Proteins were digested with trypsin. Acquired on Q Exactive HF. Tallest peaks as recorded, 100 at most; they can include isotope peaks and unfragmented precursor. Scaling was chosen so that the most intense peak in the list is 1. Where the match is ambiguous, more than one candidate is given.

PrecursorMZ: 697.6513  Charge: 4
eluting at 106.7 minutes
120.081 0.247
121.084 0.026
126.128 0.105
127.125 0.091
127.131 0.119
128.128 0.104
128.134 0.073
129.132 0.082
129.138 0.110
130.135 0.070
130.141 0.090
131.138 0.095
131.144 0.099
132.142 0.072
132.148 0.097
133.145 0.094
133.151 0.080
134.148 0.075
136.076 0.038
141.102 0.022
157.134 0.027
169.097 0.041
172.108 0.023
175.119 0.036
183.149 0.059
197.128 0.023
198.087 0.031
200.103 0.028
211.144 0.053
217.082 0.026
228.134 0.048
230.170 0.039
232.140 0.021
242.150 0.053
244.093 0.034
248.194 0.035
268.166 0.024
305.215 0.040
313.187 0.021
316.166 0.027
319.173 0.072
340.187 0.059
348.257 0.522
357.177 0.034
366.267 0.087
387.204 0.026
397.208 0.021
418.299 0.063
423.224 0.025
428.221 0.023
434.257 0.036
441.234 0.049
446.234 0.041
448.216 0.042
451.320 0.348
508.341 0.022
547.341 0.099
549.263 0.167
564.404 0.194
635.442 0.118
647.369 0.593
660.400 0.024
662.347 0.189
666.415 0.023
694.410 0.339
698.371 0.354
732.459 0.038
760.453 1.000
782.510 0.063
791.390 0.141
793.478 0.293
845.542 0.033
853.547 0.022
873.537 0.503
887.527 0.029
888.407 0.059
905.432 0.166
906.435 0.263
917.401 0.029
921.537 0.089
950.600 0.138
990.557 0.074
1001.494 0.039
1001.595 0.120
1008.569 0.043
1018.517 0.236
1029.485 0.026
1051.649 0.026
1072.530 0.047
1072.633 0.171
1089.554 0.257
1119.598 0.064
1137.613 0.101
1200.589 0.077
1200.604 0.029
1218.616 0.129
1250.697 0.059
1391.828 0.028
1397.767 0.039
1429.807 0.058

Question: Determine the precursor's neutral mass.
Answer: 2786.576 Da; that is (m/z − 1.00728) times 4.

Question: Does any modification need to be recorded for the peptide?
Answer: Yes (a TMTpro tag on the N-terminus and a TMTpro tag on K19).

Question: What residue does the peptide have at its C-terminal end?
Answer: Lysine, written K.

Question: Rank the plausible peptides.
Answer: [+304.2071]-ELFVQSEIFPLETPAFAIK[+304.2071]
Reliability: 99%

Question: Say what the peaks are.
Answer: y1 451.32; y2 564.40; y3 635.44; y4 782.51; y5 853.55; y6 950.60; y7 1051.65; b1 434.26; b2 547.34; b3 694.41; b4 793.48; b5 921.54; b6 1008.57; b7 1137.61; b8 1250.70; b9 1397.77; y11-H2O 2+ 760.45; b6-H2O 990.56; b7-H2O 1119.60; a3 666.42; internal PAF 316.17; internal PLE 340.19; internal PAFA 387.20; internal PLET 441.23; F immonium 120.08; intact tag 305.22; reporter 126.13; reporter 127.13; reporter 127.13; reporter 128.13; reporter 128.13; reporter 129.13; reporter 129.14; reporter 130.14; reporter 130.14; reporter 131.14; reporter 131.14; reporter 132.14; reporter 132.15; reporter 133.15; reporter 133.15; reporter 134.15; F immonium iso1 121.08